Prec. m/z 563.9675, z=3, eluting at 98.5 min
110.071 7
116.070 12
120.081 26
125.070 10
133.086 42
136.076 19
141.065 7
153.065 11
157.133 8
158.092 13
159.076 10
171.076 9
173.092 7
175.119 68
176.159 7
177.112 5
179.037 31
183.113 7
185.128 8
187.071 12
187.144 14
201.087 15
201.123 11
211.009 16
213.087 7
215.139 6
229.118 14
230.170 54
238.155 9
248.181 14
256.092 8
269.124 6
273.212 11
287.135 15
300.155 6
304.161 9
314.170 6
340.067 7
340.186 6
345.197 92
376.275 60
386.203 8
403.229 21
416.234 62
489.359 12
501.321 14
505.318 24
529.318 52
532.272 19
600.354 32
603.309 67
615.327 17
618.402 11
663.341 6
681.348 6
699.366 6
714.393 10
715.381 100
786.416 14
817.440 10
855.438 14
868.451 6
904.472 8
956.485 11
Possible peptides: {"[TMT6plex]-N[Deamidated]AIAN[Deamidated]ASTLAEVER": 0.99}
Modifications: a TMT 6/10/11-plex tag on the N-terminus, deamidation on N1 and deamidation on N5; Chemical formula: C68[13C]4H121N18[15N]O27; Precursor error: +1.4 ppm; Bonds covered: 12 of 13; Protein's organism: Homo sapiens; Measured neutral mass: 1688.881 Da; Stretches of unproven order: T8-L9
Assigned peaks:
110.071 7 ?
116.070 12 ?
120.081 26 ?
125.070 10 ?
133.086 42 ?
136.076 19 ?
141.065 7 int(AS-H2O)
153.065 11 ?
157.133 8 int(AI-CO)
158.092 13 y1-NH3+
159.076 10 int(AS)
171.076 9 ?
173.092 7 int(AE-CO)
175.119 68 y1+
176.159 7 ?
177.112 5 ?
179.037 31 ?
183.113 7 ?
185.128 8 int(AI)
187.071 12 int(AN[Deamidated])
187.144 14 int(TL-CO)
201.087 15 int(AE)
201.123 11 int(EV-CO)
211.009 16 ?
213.087 7 ?
215.139 6 int(TL)
229.118 14 int(EV)
230.170 54 cleaved tag
238.155 9 ?
248.181 14 ?
256.092 8 ?
269.124 6 ?
273.212 11 ?
287.135 15 y2-NH3+
300.155 6 int(IAN[Deamidated])
304.161 9 y2+
314.170 6 int(LAE)
340.067 7 ?
340.186 6 ?
345.197 92 b1+
376.275 60 ?
386.203 8 y3-NH3+
403.229 21 y3+
416.234 62 b2+
489.359 12 ?
501.321 14 a3+
505.318 24 ?
529.318 52 b3+
532.272 19 y4+
600.354 32 b4+
603.309 67 y5+
615.327 17 ?
618.402 11 ?
663.341 6 ?
681.348 6 ?
699.366 6 y6-NH3+
714.393 10 ?
715.381 100 b5+
786.416 14 b6+
817.440 10 y7+
855.438 14 b7-H2O+
868.451 6 ?
904.472 8 y8+
956.485 11 b8-H2O+

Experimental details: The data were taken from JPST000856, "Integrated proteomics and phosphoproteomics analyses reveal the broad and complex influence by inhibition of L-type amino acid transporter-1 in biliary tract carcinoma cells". Species: Homo sapiens. Sample conditions: strain: KKU-213; material: biliary tract cancer cells; extract: whole proteome. For digestion, trypsin was used. Acquisition instrument: Q Exactive.